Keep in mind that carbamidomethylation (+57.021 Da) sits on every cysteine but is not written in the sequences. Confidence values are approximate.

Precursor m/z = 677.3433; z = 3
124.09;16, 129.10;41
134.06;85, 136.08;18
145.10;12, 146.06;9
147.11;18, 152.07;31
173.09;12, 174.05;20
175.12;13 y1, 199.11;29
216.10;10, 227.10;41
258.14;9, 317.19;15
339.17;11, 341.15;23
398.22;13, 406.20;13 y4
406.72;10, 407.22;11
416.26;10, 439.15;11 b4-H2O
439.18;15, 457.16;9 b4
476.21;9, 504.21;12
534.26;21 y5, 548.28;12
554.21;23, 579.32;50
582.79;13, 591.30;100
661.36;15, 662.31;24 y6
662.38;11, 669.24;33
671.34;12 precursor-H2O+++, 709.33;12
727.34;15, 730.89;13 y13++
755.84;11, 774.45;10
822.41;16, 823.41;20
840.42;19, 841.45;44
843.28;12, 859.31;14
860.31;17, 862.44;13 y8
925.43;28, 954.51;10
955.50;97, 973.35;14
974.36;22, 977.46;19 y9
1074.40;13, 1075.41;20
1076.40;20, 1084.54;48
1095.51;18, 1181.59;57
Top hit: [Gln->pyro-Glu]-QEESLKNIKDSLQQSSGR
Certainty: 0.90
Modifications: cyclisation to pyroglutamate on the N-terminus | Elemental formula: C83H140N26O33 | Intensity explained: 10% | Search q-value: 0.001 | Organism: Homo sapiens | Precursor neutral mass: 2029.008 Da | Order not shown by the fragments: Q1-S4, K6-K9, S11-L12, S15-G17

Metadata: Sample: Homo sapiens. Experimental condition: material: right atrium biopsy; clinical group: mitral valve regurgitation; fraction: 1. Cleavage enzyme: trypsin. How were the spectra acquired? On Q Exactive, using HCD.